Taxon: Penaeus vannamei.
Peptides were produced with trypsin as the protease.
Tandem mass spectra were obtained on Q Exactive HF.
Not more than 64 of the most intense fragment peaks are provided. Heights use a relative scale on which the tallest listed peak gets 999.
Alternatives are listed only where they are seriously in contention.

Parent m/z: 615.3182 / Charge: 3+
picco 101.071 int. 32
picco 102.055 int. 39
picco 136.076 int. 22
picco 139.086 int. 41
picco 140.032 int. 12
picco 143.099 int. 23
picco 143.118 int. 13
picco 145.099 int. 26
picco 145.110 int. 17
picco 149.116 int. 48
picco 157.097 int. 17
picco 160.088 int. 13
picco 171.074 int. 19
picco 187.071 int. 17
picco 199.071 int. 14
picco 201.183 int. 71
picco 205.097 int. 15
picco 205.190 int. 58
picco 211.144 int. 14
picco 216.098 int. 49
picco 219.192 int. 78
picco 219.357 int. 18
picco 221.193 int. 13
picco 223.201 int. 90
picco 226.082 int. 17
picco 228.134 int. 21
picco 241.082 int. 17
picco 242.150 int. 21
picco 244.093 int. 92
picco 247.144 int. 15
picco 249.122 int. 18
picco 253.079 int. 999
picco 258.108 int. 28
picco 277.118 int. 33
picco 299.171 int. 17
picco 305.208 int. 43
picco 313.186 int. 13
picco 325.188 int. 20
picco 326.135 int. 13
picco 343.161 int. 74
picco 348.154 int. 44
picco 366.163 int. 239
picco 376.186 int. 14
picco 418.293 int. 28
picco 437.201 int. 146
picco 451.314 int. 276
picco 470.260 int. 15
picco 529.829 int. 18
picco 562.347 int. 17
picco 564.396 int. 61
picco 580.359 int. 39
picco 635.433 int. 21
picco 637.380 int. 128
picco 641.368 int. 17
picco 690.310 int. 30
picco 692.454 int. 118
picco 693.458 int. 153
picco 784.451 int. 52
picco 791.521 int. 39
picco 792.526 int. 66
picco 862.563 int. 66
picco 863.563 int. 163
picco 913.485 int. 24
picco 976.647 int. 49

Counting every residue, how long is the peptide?
13 amino acid residues.

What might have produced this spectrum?
NEVFEALQEFGEK(itraq8)
Certainty: 0.99

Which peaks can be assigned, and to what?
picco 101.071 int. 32 [immonium Q]
picco 102.055 int. 39 [immonium E]
picco 136.076 int. 22 [n/a]
picco 139.086 int. 41 [n/a]
picco 140.032 int. 12 [n/a]
picco 143.099 int. 23 [n/a]
picco 143.118 int. 13 [n/a]
picco 145.099 int. 26 [n/a]
picco 145.110 int. 17 [n/a]
picco 149.116 int. 48 [n/a]
picco 157.097 int. 17 [n/a]
picco 160.088 int. 13 [n/a]
picco 171.074 int. 19 [n/a]
picco 187.071 int. 17 [n/a]
picco 199.071 int. 14 [n/a]
picco 201.183 int. 71 [n/a]
picco 205.097 int. 15 [n/a]
picco 205.190 int. 58 [n/a]
picco 211.144 int. 14 [n/a]
picco 216.098 int. 49 [a2+]
picco 219.192 int. 78 [n/a]
picco 219.357 int. 18 [n/a]
picco 221.193 int. 13 [n/a]
picco 223.201 int. 90 [n/a]
picco 226.082 int. 17 [b2-H2O+]
picco 228.134 int. 21 [n/a]
picco 241.082 int. 17 [n/a]
picco 242.150 int. 21 [n/a]
picco 244.093 int. 92 [b2+]
picco 247.144 int. 15 [n/a]
picco 249.122 int. 18 [n/a]
picco 253.079 int. 999 [n/a]
picco 258.108 int. 28 [n/a]
picco 277.118 int. 33 [n/a]
picco 299.171 int. 17 [n/a]
picco 305.208 int. 43 [n/a]
picco 313.186 int. 13 [int ALQ]
picco 325.188 int. 20 [n/a]
picco 326.135 int. 13 [b3-NH3+]
picco 343.161 int. 74 [b3+]
picco 348.154 int. 44 [int FEA]
picco 366.163 int. 239 [n/a]
picco 376.186 int. 14 [int EVF]
picco 418.293 int. 28 [n/a]
picco 437.201 int. 146 [n/a]
picco 451.314 int. 276 [y1+]
picco 470.260 int. 15 [n/a]
picco 529.829 int. 18 [n/a]
picco 562.347 int. 17 [y2-H2O+]
picco 564.396 int. 61 [n/a]
picco 580.359 int. 39 [y2+]
picco 635.433 int. 21 [n/a]
picco 637.380 int. 128 [y3+]
picco 641.368 int. 17 [n/a]
picco 690.310 int. 30 [b6+]
picco 692.454 int. 118 [n/a]
picco 693.458 int. 153 [n/a]
picco 784.451 int. 52 [y4+]
picco 791.521 int. 39 [n/a]
picco 792.526 int. 66 [n/a]
picco 862.563 int. 66 [n/a]
picco 863.563 int. 163 [n/a]
picco 913.485 int. 24 [y5+]
picco 976.647 int. 49 [n/a]